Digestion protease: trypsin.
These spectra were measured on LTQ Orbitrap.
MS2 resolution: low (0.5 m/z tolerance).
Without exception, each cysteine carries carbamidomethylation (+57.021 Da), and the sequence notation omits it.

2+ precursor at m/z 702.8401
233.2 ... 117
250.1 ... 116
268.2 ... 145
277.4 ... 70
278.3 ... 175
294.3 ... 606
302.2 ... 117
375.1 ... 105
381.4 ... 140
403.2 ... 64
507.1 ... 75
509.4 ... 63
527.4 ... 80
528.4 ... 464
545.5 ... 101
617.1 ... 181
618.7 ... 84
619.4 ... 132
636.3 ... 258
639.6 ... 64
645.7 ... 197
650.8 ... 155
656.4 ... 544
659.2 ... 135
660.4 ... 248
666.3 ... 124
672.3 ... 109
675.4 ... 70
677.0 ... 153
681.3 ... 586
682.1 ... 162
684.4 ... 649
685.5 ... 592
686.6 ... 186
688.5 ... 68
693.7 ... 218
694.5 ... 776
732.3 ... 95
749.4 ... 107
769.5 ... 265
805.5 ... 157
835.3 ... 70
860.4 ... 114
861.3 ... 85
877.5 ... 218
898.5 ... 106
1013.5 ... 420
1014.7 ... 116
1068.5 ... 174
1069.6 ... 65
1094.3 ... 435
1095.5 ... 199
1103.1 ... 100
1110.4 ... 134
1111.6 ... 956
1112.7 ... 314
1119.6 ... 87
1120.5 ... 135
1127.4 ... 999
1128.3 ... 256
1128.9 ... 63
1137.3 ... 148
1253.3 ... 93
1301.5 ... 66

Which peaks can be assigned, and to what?
y2 = 268.2 | y3 = 381.4 | y4 = 528.4 | y5 = 656.4 | y6 = 769.5 | y7 = 898.5 | y8 = 1013.5 | y9 = 1127.4 | b2 = 278.3 | b4 = 507.1 | b5 = 636.3 | b6 = 749.4 | b7 = 877.5 | b3-17 = 375.1 | b5-17 = 619.4 | b6-17 = 732.3 | b7-17 = 860.4 | b9-18 = 1119.6 | b9-17 = 1120.5 | a2 = 250.1 | p-18(2+) = 693.7 | y8 13C = 1014.7 | y9 13C = 1128.3

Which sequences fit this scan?
NYNDELQFLDK(+6.02) (high, 99%)

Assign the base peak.
m/z 1127.4 = y9; the last 9 residues (NDELQFLDK), charge 1+.

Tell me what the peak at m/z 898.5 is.
At m/z 898.5: y7, corresponding to the last 7 residues (ELQFLDK), charge 1+.

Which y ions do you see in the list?
y2, y3, y4, y5, y6, y7, y8 and y9.